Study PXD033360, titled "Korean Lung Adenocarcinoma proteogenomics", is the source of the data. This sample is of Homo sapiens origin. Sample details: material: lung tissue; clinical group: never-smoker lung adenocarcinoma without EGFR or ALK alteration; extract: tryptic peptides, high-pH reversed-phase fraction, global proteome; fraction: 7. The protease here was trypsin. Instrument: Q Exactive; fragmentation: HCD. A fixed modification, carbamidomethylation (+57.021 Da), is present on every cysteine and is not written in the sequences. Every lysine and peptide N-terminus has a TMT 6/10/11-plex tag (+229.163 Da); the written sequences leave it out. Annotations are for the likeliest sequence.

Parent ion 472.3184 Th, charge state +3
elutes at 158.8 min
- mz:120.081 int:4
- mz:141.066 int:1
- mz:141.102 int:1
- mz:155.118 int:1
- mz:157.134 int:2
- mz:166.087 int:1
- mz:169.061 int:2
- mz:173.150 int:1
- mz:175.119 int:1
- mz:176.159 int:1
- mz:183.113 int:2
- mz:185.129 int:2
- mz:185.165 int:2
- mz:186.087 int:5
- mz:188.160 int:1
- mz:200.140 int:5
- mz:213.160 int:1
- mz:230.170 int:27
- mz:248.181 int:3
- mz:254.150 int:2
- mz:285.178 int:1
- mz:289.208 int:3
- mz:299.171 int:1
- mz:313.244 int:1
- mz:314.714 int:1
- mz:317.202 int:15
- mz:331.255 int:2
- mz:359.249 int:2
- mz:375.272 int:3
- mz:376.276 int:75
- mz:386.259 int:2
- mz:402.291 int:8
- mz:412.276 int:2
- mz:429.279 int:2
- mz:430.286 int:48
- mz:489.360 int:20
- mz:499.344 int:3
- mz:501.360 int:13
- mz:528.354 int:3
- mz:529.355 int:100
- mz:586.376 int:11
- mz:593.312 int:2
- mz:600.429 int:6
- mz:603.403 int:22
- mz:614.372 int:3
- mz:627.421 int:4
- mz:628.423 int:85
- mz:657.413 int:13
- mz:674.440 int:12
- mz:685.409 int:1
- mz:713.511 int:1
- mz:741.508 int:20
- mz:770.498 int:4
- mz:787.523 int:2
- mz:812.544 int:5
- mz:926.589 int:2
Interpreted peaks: 157.134 -> internal LA-28; 185.129 -> internal LA; 185.165 -> internal LV-28; 186.087 -> internal AN; 213.160 -> internal LV; 230.170 -> whole tag; 289.208 -> a1; 299.171 -> internal LAN; 317.202 -> b1; 359.249 -> y1-17; 376.276 -> y1; 402.291 -> a2; 412.276 -> b2-18; 430.286 -> b2; 489.360 -> y2; 501.360 -> a3; 529.355 -> b3; 586.376 -> y3-17; 600.429 -> a4; 603.403 -> y3; 628.423 -> b4; 657.413 -> y4-17; 674.440 -> y4; 713.511 -> a5; 741.508 -> b5; 770.498 -> y5-17; 787.523 -> y5; 812.544 -> b6; 926.589 -> b7
Top candidate: SLVVLANIK
P(correct): 99%
Modifications: only the fixed ones; Bonds covered: 8 of 8; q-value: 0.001; From protein: Acetyl-CoA acetyltransferase, mitochondrial (ACAT1, P24752); Protein positions: 357-365; Protein's organism: Homo sapiens; Measured neutral mass: 1413.933 Da; Cleavage: one end was not made by the enzyme; Order taken from the database: none